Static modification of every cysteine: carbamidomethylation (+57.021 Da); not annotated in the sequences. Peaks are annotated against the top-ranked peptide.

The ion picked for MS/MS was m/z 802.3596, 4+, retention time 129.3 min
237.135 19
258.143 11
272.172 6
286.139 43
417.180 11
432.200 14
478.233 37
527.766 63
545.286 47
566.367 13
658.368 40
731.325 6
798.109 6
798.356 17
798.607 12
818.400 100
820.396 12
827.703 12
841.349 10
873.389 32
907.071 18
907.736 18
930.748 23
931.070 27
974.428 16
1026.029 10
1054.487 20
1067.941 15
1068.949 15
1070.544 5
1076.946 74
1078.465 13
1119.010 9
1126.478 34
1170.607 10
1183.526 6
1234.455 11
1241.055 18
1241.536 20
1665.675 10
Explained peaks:
m/z 272.172: y2
m/z 432.200: y3
m/z 545.286: y4
m/z 658.368: y5
m/z 818.400: y6
m/z 478.233: y7^2
m/z 527.766: y8^2
m/z 1054.487: y17^2
m/z 1119.010: y18^2
m/z 1183.526: y19^2
m/z 1241.055: y20^2
m/z 827.703: y20^3
m/z 873.389: y21^3
m/z 907.071: y22^3
m/z 930.748: y23^3
m/z 974.428: y24^3
m/z 286.139: b3
m/z 417.180: b4
m/z 841.349: b8
m/z 1076.946: b19^2
m/z 1126.478: b20^2
m/z 1067.941: b19-H2O^2
m/z 258.143: a3
m/z 237.135: VH internal
Peptide call: DGLMATHDEETENFFRGSDVHCILCPR
Est. probability: 0.99
Calculated monoisotopic mass: 3205.4016 Da
Error: +2.4 ppm
Matched intensity: 77%
Protein match: Phospholipase D alpha 1 (PLDALPHA1, Q38882)
Protein positions: 285-311
Neutral mass: 3205.409 Da

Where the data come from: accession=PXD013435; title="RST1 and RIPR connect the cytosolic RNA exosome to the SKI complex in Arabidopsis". Sample organism: Arabidopsis thaliana. Sample conditions: strain: Col-0; material: flower buds. The enzyme used for digestion was trypsin. The data come from Q Exactive.